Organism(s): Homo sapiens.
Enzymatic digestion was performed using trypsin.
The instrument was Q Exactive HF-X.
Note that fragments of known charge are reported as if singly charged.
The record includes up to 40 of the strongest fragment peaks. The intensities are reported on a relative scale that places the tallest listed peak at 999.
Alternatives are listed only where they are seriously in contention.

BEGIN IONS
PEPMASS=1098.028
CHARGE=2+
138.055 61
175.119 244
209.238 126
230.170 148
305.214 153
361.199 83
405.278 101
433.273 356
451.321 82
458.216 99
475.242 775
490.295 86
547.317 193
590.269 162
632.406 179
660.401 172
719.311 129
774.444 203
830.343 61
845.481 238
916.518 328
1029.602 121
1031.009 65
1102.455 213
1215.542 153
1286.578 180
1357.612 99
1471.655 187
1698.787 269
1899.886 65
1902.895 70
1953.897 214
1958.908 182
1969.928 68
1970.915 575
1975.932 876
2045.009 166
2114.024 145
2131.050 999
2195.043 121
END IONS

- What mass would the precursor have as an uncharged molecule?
  2194.041 Da. Working: subtract the proton mass 1.00728 from the m/z, then multiply by 2.

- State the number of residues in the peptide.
  It has 17 residues.

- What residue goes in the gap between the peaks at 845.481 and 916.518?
  Observed 71.037, residue mass 71.037, matched to alanine (A).

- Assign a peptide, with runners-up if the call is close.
  [TMTpro]-QGGINAALGNM[Oxidation]EEDNWR (0.99)

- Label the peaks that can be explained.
  y1 at 175.12 | intact tag at 305.21 | y2 at 361.20 | a1 at 405.28 | b1 at 433.27 | y3-NH3 at 458.22 | y3 at 475.24 | b2 at 490.30 | b3 at 547.32 | y4 at 590.27 | a4 at 632.41 | b4 at 660.40 | y5 at 719.31 | b5 at 774.44 | y6-H2O at 830.34 | b6 at 845.48 | b7 at 916.52 | b8 at 1029.60 | y9-CH4SO at 1102.46 | y10-CH4SO at 1215.54 | y11-CH4SO at 1286.58 | y12-CH4SO at 1357.61 | y13-CH4SO at 1471.66 | y16-CH4SO at 1698.79 | precursor at 2195.04

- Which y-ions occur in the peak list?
  y1, y2, y3, y4 and y5.

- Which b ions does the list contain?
  b1, b2, b3, b4, b5, b6, b7 and b8.